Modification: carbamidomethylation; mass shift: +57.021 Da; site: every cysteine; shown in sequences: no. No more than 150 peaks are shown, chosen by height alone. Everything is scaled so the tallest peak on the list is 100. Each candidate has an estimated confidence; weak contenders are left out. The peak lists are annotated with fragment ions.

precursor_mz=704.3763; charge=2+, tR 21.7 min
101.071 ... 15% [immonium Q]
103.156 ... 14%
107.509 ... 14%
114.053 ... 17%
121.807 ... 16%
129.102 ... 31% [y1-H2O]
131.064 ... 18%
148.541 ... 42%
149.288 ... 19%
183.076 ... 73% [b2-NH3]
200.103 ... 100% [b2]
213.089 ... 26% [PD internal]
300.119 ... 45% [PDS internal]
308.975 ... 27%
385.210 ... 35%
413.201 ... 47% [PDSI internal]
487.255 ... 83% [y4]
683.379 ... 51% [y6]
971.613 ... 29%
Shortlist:
1. AQPDSILPVPNEK (90%)
Modifications: none | Calculated mass: 1406.7405 Da | Explained intensity: 67% | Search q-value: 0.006

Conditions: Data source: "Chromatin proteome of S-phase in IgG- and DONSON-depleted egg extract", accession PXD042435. The biological source of the sample is Xenopus laevis. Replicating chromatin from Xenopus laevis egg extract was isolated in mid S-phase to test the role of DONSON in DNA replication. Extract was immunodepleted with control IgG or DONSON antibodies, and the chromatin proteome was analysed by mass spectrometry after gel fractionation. The digestion used trypsin. The spectra were recorded on Orbitrap Fusion Lumos.